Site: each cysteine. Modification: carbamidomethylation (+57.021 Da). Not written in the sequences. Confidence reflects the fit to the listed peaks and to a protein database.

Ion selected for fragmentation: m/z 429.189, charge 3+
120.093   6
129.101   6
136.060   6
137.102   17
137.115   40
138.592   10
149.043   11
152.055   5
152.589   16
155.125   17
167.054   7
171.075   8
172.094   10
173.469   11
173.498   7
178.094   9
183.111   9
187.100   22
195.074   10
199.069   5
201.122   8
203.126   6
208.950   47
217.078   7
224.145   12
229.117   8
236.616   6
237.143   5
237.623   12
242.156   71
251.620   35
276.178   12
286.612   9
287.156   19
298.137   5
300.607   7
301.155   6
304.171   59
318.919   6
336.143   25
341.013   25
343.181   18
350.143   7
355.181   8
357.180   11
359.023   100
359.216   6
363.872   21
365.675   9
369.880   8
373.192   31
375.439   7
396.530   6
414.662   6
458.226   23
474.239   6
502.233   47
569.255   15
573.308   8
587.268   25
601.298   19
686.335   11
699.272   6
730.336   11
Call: R(+10.01)HS(+79.97)EVETDSK(+8.01)
How sure: firm
Competing matches: none
Formula: C35[13C]12H79N10[15N]6O23P
Cleavages seen: 7 of 9
Protein: Cell growth-regulating nucleolar protein (LYAR, Q9NX58)
Location: 274-283
Protein's organism: Homo sapiens
Measured neutral mass: 1284.545 Da
Order not fixed by the main ion series: R1-H2, S3-E4
What each peak is: 242.156: y2; 304.171: b2; 502.233: b4-H3PO4; 137.115: y1-H2O; 251.620: b4-H3PO4++; 373.192: b3-H3PO4; 587.268: y5; 458.226: y4; 187.100: b3-H3PO4++; 601.298: b5-H3PO4; 155.125: y1; 152.589: b2++; 569.255: y5-H2O; 224.145: y2-H2O; 276.178: a2; 357.180: y3; 730.336: b6-H3PO4; 686.335: y6; 365.675: b6-H3PO4++; 229.117: int(EV); 201.122: int(EV-CO); 300.607: b4++; 217.078: int(TD); 350.143: b5++; 414.662: b6++; 699.272: b5; 301.155: b5-H3PO4++; 199.069: int(TD-H2O)

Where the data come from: The specimen is from Homo sapiens. Instrument = Orbitrap Fusion.